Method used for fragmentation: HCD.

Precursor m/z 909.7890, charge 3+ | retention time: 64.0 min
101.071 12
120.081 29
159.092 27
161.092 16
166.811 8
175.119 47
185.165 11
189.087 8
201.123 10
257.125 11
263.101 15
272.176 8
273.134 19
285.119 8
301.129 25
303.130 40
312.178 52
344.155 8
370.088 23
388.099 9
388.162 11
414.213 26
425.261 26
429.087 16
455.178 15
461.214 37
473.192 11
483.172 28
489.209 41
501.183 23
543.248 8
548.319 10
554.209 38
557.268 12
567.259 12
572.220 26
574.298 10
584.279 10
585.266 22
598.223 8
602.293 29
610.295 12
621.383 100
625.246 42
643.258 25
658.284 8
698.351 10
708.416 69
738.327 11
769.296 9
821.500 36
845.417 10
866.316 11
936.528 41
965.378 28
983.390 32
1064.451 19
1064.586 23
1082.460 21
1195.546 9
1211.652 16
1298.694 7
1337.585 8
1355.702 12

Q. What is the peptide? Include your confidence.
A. TSNWLLSQQQADGSFQDLSPVIHR
Chance of being right: 0.99

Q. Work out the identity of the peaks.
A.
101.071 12 immonium Q
120.081 29 immonium F
159.092 27 immonium W
161.092 16 a(2)
166.811 8 unassigned
175.119 47 y(1)
185.165 11 unassigned
189.087 8 b(2)
201.123 10 int. LS
257.125 11 int. QQ
263.101 15 unassigned
272.176 8 unassigned
273.134 19 int. NW-CO
285.119 8 b(3)-H2O
301.129 25 int. NW
303.130 40 b(3)
312.178 52 y(2)
344.155 8 int. SQQ
370.088 23 unassigned
388.099 9 unassigned
388.162 11 int. SNW
414.213 26 int. NWL
425.261 26 y(3)
429.087 16 unassigned
455.178 15 unassigned
461.214 37 a(4)
473.192 11 unassigned
483.172 28 unassigned
489.209 41 b(4)
501.183 23 unassigned
543.248 8 unassigned
548.319 10 unassigned
554.209 38 unassigned
557.268 12 unassigned
567.259 12 unassigned
572.220 26 unassigned
574.298 10 a(5)
584.279 10 b(5)-H2O
585.266 22 b(5)-NH3
598.223 8 unassigned
602.293 29 b(5)
610.295 12 unassigned
621.383 100 y(5)
625.246 42 unassigned
643.258 25 unassigned
658.284 8 unassigned
698.351 10 b(6)-NH3
708.416 69 y(6)
738.327 11 unassigned
769.296 9 unassigned
821.500 36 y(7)
845.417 10 unassigned
866.316 11 unassigned
936.528 41 y(8)
965.378 28 unassigned
983.390 32 unassigned
1064.451 19 unassigned
1064.586 23 y(9)
1082.460 21 unassigned
1195.546 9 unassigned
1211.652 16 y(10)
1298.694 7 y(11)
1337.585 8 unassigned
1355.702 12 y(12)